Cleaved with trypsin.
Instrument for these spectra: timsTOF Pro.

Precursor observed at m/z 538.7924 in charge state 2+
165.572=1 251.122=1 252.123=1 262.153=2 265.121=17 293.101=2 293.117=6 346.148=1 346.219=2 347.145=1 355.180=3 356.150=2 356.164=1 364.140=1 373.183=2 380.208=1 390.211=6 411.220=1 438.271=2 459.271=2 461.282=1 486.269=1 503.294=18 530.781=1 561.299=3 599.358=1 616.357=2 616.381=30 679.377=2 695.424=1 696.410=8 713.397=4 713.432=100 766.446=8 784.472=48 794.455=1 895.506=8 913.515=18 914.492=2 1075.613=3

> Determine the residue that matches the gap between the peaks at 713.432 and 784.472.
Gap 71.040: alanine (A), residue mass 71.037.

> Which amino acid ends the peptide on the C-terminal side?
It is arginine (R).

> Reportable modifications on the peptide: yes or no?
No.

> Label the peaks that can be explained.
265.121 -> a2, 293.117 -> b2, 373.183 -> y3-NH3, 390.211 -> y3, 438.271 -> int. PLLN, 486.269 -> y4-NH3, 503.294 -> y4, 599.358 -> y5-NH3, 616.381 -> y5, 695.424 -> y6-H2O, 696.410 -> y6-NH3, 713.432 -> y6, 784.472 -> y7, 895.506 -> y8-H2O, 913.515 -> y8

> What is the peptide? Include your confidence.
YEAPLLNTR (prob. 99%)

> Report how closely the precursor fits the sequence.
m/z calculated: 538.7904. Resulting error: +3.7 ppm.

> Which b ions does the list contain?
b2.

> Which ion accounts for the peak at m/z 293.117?
m/z 293.117 = b2; the first 2 residues (YE), charge 1+.

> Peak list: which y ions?
y3, y4, y5, y6, y7 and y8.